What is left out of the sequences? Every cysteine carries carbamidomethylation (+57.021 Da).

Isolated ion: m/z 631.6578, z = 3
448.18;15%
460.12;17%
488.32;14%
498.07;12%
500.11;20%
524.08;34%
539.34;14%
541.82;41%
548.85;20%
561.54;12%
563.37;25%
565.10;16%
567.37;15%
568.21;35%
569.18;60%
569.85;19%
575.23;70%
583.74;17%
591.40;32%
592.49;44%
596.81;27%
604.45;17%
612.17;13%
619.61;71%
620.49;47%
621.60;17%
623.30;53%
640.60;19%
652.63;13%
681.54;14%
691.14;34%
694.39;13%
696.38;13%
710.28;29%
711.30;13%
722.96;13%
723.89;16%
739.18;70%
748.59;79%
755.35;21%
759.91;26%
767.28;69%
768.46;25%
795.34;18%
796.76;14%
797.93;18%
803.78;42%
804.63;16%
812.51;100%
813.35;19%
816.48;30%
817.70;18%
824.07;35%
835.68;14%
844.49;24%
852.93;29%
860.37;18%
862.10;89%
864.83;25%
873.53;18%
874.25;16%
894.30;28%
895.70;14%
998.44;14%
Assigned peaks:
m/z 448.18: y8++
m/z 569.85: y10++
m/z 575.23: y15+++
m/z 592.49: b11++
m/z 623.30: y5
m/z 691.14: y12++
m/z 710.28: y6
m/z 711.30: y6 M+1
m/z 748.59: y13++
m/z 755.35: b7
m/z 767.28: y7
m/z 768.46: y7 M+1
m/z 812.51: y14++
m/z 862.10: y15++
m/z 998.44: b9
Sequences that fit:
1. GLVQDLEKDQGSSEFLK | firm, 99%
Modified residues: none
Elemental formula: C82H133N21O30
Precursor error: -0.6 ppm
Cleavages seen: 9 of 16
Residues whose order the peaks leave open: G1-L2, L6-E7, K8-D9, S13-K17

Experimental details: The proteins were cleaved with trypsin. MS2 fragmentation method: CID. Fragments were measured at unit resolution, so match them within 0.5 m/z.